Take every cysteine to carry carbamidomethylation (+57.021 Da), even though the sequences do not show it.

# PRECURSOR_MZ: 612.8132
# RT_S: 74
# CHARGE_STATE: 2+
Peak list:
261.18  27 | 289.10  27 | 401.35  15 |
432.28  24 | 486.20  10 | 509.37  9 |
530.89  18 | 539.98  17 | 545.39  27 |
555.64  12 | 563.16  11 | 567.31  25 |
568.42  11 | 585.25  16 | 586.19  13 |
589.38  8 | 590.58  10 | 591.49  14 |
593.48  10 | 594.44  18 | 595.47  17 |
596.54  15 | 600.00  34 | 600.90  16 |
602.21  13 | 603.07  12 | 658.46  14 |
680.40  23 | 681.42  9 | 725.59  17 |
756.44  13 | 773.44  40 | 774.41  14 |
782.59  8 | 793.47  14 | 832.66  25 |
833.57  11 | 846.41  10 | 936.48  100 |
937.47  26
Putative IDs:
- [Delta:H(2)C(2)]-VYYDLLEQR 0.80
Assigned peaks: y7 = 936.48; y6 = 773.44; a2 = 261.18; b2 = 289.10; y4 = 545.39; y7 isotope = 937.47; b4 = 567.31; y3 = 432.28; b5 = 680.40; y6 isotope = 774.41; y5 = 658.46; b6 = 793.47; y6-NH3 = 756.44; b4 isotope = 568.42; b5 isotope = 681.42

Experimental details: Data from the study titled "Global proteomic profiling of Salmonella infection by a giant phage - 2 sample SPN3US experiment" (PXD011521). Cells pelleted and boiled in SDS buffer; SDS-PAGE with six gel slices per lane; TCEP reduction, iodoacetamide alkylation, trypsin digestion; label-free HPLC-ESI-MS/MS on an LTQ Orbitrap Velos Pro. The proteins underwent trypsin digestion. Mass spectrometer used: LTQ Orbitrap Velos. Expect fragment mass errors of up to 0.5 m/z.